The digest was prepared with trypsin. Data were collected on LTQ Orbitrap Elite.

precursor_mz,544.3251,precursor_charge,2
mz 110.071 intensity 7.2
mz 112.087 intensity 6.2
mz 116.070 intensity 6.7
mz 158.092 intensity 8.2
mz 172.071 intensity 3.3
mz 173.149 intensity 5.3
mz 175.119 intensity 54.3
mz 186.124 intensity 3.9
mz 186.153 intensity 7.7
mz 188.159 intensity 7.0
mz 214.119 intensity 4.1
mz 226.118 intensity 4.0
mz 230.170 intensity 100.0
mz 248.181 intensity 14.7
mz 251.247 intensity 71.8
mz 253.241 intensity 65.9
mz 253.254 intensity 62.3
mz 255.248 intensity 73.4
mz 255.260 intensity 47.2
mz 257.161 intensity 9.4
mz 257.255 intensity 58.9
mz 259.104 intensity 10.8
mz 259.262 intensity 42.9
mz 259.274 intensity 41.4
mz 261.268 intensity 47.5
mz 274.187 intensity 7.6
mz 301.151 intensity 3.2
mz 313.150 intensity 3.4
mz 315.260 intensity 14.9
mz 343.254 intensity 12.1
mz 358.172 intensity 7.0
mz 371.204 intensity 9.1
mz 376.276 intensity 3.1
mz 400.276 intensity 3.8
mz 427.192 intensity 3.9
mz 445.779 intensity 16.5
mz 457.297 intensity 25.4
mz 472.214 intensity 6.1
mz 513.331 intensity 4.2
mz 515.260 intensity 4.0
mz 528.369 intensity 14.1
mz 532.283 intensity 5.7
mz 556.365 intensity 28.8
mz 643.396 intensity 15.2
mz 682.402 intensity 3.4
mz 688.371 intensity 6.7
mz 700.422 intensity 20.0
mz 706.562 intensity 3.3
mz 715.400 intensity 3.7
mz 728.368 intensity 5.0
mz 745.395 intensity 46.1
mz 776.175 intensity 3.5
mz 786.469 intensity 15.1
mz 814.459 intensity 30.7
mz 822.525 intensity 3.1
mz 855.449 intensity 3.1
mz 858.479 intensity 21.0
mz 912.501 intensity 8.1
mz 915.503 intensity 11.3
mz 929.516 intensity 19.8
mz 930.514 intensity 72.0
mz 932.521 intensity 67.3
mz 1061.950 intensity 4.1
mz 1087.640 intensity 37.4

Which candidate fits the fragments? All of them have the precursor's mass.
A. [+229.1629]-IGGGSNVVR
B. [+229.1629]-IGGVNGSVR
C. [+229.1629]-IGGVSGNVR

(C)
The b and y ions that match come to 9 for A, 10 for B and 12 for C.

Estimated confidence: 0.99
Fragment ions: 175.12 [y1]; 274.19 [y2]; 532.28 [y5]; 688.37 [y7]; 745.40 [y8]; 343.25 [b1]; 400.28 [b2]; 457.30 [b3]; 556.37 [b4]; 643.40 [b5]; 700.42 [b6]; 814.46 [b7]; 158.09 [y1-17]; 257.16 [y2-17]; 371.20 [y3-17]; 515.26 [y5-17]; 728.37 [y8-17]; 682.40 [b6-18]; 315.26 [a1]; 528.37 [a4]; 786.47 [a7]; 1087.64 [parent]; 214.12 [int GGV]; 259.10 [int SGN]; 301.15 [int GGVS]; 358.17 [int VSGN]; 112.09 [R-17 immonium]; 230.17 [cleaved tag]